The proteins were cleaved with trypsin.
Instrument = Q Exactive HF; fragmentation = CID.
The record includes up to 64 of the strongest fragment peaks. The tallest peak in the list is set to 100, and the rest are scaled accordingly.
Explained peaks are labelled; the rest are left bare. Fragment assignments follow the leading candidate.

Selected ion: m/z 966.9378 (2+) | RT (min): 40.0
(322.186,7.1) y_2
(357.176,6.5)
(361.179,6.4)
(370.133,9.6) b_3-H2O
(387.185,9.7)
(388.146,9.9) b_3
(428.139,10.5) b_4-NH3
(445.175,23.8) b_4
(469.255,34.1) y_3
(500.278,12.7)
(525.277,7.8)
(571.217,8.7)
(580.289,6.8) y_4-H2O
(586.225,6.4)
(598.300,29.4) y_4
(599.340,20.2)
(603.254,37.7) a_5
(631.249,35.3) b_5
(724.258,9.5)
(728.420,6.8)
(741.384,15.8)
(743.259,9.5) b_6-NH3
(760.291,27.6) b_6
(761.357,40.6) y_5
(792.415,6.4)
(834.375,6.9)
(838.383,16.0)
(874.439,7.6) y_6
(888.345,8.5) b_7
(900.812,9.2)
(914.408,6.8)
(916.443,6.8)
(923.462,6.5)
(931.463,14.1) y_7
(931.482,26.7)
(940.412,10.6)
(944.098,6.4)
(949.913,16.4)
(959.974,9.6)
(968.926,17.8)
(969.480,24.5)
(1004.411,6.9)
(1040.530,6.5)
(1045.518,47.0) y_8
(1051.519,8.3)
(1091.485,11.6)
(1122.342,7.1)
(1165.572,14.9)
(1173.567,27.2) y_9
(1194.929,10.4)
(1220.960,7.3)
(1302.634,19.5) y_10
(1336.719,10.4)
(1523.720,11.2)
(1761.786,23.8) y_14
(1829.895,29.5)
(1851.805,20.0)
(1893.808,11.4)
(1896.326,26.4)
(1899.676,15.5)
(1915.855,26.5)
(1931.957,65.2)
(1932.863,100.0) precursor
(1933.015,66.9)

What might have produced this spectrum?
(cam)-NSEGWEQNGLYEFFR [very likely]

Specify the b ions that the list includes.
b3, b4, b5, b6 and b7.

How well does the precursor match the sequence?
That is an error of +8.9 ppm, since the calculated m/z is 966.9292.

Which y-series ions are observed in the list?
y2, y3, y4, y5, y6, y7, y8, y9, y10 and y14.